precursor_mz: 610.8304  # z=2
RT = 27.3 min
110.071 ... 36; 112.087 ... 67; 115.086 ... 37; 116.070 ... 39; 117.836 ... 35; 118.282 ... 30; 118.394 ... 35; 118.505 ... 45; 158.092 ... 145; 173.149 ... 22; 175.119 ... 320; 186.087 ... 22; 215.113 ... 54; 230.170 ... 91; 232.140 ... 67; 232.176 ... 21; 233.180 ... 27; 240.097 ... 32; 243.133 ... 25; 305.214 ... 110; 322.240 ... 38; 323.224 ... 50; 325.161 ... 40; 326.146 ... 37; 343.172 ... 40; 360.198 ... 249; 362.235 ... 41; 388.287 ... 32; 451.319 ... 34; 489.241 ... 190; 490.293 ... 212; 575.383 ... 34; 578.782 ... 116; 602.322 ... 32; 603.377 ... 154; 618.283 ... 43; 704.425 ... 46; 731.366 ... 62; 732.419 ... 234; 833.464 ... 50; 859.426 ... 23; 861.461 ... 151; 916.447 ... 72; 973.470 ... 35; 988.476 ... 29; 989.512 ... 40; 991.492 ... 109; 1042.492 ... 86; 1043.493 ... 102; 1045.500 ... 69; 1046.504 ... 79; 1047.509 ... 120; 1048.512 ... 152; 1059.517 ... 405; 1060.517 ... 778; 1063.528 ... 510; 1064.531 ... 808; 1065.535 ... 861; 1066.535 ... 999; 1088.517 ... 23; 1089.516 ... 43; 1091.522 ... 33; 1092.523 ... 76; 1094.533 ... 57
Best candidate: (tmtpro)-GQLEEQGR [confident]
Molecular formula: C44[13C]7H86N14[15N]2O18
Theoretical neutral mass: 1219.6482 Da
Mass error: -1.6 ppm
Share of listed intensity explained: 27%
Protein's organism: Homo sapiens
Measured neutral mass: 1219.646 Da
Order not shown by the fragments: none
Peak annotations:
| m/z | ion |
|---|---|
| 175.119 | y1 |
| 360.198 | y3 |
| 732.419 | b4 |
| 490.293 | b2 |
| 489.241 | y4 |
| 603.377 | b3 |
| 861.461 | b5 |
| 158.092 | y1-NH3 |
| 305.214 | cleaved tag |
| 112.087 | immonium R-NH3 |
| 232.140 | y2 |
| 731.366 | y6 |
| 215.113 | y2-NH3 |
| 833.464 | a5 |
| 704.425 | a4 |
| 618.283 | y5 |
| 362.235 | b1 |
| 343.172 | y3-NH3 |
| 989.512 | b6 |
| 575.383 | a3 |
| 602.322 | precursor-NH3^2 |
| 859.426 | y7 |

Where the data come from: Sample species: Homo sapiens. Enzyme: trypsin. Data were collected with HCD fragmentation on Orbitrap Exploris 480.